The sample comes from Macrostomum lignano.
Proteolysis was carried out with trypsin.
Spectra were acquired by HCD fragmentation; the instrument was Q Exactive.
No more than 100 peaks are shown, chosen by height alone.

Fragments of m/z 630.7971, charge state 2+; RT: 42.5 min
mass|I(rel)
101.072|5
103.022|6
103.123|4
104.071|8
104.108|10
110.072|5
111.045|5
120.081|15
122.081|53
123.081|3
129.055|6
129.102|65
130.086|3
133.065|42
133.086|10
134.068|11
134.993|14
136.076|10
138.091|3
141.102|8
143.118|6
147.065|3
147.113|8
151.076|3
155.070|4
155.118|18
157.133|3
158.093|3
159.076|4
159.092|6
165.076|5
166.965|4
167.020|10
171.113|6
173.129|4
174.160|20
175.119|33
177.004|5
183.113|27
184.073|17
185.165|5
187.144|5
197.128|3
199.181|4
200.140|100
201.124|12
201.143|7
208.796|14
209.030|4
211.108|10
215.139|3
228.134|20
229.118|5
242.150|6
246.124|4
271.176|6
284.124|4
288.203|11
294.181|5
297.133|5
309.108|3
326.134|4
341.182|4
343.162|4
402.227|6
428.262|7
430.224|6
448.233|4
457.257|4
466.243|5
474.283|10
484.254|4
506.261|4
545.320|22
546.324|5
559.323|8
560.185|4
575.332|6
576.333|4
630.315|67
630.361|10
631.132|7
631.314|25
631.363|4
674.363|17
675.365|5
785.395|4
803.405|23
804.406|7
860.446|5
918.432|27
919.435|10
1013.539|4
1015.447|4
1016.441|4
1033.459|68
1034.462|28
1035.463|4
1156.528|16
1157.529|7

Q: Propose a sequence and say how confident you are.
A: NLDDEEAWIR, very high

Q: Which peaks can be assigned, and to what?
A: y1 at 175.119, y2 at 288.203, y3 at 474.283, y4 at 545.320, y5 at 674.363, y6 at 803.405, y7 at 918.432, y8 at 1033.459, b2 at 228.134, b3 at 343.162, y1-NH3 at 158.093, y2-NH3 at 271.176, y3-NH3 at 457.257, y6-H2O at 785.395, y8-H2O at 1015.447, b2-NH3 at 211.108, b3-NH3 at 326.134, a2 at 200.140, Imm-W at 159.092, a2 isotope at 201.143, y4 isotope at 546.324, y5 isotope at 675.365, y6 isotope at 804.406, y7 isotope at 919.435, y8 isotope at 1034.462, y8 2nd isotope at 1035.463

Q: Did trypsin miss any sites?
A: It has none.

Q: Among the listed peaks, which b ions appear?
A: b2 and b3.

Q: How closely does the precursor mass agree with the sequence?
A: Calculation gives m/z 630.7964, hence an error of +1.1 ppm.